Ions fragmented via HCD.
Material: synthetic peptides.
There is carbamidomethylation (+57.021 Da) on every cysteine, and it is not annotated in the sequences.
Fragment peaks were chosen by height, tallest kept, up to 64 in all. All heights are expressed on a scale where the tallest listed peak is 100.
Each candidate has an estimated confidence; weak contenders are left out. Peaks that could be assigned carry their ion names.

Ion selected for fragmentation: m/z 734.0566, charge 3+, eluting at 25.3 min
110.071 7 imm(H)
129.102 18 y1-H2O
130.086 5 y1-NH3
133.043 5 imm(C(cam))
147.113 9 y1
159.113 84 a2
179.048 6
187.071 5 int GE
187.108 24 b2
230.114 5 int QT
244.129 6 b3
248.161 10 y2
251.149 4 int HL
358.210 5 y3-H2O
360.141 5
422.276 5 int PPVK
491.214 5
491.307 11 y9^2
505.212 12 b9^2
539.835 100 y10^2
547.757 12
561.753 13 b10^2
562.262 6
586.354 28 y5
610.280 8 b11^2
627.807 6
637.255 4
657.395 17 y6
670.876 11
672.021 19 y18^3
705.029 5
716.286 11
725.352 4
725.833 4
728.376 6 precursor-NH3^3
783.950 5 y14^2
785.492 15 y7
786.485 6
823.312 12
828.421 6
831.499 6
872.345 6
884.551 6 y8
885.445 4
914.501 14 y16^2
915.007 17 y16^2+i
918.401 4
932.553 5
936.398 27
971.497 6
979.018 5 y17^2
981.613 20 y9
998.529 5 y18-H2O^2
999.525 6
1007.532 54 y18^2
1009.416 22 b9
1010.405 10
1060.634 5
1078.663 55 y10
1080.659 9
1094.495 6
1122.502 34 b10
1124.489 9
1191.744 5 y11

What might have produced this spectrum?
SVGECTTHHLPPVKAPLQTK - 99%